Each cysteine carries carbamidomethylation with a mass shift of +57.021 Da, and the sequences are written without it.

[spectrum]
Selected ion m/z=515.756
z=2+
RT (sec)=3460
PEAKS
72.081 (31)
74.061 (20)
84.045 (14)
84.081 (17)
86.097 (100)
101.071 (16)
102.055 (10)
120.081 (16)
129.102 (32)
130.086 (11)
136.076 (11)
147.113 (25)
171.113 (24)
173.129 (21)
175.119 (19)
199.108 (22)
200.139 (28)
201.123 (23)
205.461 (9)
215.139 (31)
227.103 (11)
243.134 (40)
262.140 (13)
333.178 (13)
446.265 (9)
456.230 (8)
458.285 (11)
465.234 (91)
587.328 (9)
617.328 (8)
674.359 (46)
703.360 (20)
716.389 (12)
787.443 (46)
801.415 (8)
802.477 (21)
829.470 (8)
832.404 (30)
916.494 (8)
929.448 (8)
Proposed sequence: TPEEQLADK
Confidence in the match: near certain, 99%
Close rivals: none in contention
Chemical formula: C43H71N11O18
Calculated monoisotopic mass: 1029.4979 Da
Matched intensity: 55%
Bond coverage: 7 of 8
Source protein: Eukaryotic translation initiation factor 3 subunit J (EIF3J, O75822)
Protein's organism: Homo sapiens
Neutral mass: 1029.497 Da
Cleavage: one end was not made by the enzyme
Explained peaks: imm L/I at 86.10, y8 2+ at 465.23, y1-H2O at 129.10, y7 at 832.40, y1 at 147.11, a2 at 171.11, b2 at 199.11, y6 at 703.36, a1 at 74.06, imm K-NH3 at 84.08, imm Q at 101.07, imm E-H2O at 84.05, y2 at 262.14, y3 at 333.18, internal PE at 227.10, y1-NH3 at 130.09, imm E at 102.06, y4 at 446.27, y8-H2O 2+ at 456.23, y8 at 929.45

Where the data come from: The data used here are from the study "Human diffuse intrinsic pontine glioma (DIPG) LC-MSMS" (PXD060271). The biological material was derived from Homo sapiens. Recorded for this sample: material: cells; extract: anti-Flag immunoprecipitation. The digest was prepared with trypsin. The measurements used Q Exactive HF as the mass spectrometer and HCD for fragmentation.